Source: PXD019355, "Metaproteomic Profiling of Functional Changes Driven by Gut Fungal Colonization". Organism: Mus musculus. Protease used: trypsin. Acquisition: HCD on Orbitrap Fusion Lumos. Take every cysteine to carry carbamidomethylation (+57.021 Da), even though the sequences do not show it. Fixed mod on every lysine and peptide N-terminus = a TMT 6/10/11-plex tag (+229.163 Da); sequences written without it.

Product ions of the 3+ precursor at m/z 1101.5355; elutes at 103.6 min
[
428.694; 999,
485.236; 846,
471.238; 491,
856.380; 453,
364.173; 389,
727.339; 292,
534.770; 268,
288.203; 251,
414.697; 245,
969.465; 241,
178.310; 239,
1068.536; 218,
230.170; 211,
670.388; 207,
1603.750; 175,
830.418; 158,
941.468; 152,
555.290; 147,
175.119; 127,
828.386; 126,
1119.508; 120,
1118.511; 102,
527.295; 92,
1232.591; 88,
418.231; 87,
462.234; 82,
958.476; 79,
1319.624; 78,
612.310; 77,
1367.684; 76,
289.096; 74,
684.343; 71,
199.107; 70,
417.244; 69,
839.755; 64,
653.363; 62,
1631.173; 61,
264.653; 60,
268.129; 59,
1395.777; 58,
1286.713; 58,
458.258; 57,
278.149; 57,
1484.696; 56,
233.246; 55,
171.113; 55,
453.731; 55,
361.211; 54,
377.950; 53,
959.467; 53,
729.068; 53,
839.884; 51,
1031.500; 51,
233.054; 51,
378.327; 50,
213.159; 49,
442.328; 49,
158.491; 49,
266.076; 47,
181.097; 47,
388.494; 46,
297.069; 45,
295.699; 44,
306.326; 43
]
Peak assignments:
m/z 428.69: b6²⁺
m/z 485.24: b7²⁺
m/z 856.38: b6
m/z 364.17: b5²⁺
m/z 727.34: b5
m/z 534.77: b8²⁺
m/z 288.20: y2
m/z 969.47: b7
m/z 1068.54: b8
m/z 230.17: whole tag
m/z 670.39: y6
m/z 1603.75: y14
m/z 830.42: y7
m/z 941.47: a7
m/z 555.29: b3
m/z 175.12: y1
m/z 828.39: a6
m/z 1119.51: y9 iso1
m/z 1118.51: y9
m/z 527.30: a3
m/z 418.23: b2
m/z 958.48: y8
m/z 612.31: b4
m/z 1367.68: b11
m/z 289.10: int. CQ
m/z 684.34: b11²⁺
m/z 199.11: int. PT
m/z 417.24: y3
m/z 653.36: y6-NH3
m/z 278.15: b3²⁺
m/z 171.11: int. PT-CO
m/z 361.21: b1
m/z 213.16: int. IV
m/z 181.10: int. PT-H2O
Likeliest peptide: MGHGDEIVLADANFPTSSICQCGPVEIR
Probability: 0.99
Mods: only the fixed ones; Formula: C137[13C]4H225N38[15N]O46S3; Backbone bonds with an ion: 17 of 27; From protein: Fucose mutarotase (Fuom, Q8R2K1); Neutral mass: 3301.585 Da; Order not fixed by the main ion series: L9-D11, A12-F14, P15-I19, G23-V25